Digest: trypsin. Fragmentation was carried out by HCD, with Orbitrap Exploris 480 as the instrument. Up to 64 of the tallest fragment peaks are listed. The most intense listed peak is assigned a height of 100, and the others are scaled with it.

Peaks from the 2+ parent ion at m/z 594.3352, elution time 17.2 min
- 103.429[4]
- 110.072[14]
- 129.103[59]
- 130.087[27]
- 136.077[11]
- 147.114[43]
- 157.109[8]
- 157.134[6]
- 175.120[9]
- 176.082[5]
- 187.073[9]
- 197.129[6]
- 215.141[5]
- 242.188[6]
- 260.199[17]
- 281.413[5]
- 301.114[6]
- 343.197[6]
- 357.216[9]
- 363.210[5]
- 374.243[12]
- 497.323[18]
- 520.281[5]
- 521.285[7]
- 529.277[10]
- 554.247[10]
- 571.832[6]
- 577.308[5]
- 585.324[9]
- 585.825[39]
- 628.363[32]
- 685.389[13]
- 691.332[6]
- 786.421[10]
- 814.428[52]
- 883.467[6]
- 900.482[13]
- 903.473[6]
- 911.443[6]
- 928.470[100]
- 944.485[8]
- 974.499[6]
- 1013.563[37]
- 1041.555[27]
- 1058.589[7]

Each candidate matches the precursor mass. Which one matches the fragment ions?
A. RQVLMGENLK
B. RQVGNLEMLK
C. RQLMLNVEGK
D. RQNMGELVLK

A

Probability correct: 99%
Ion assignments: 129.10 [y1-18], 130.09 [y1-17], 147.11 [y1], 187.07 [int GE], 242.19 [y2-18], 260.20 [y2], 301.11 [int GEN], 343.20 [b6(2+)], 357.22 [y3-17], 374.24 [y3], 497.32 [b4], 521.29 [b9(2+)], 585.32 [prec-18(2+)], 585.83 [prec-17(2+)], 628.36 [b5], 685.39 [b6], 786.42 [y7-18], 814.43 [b7], 900.48 [a8], 911.44 [b8-17], 928.47 [b8], 1013.56 [y9-18], 1041.56 [b9]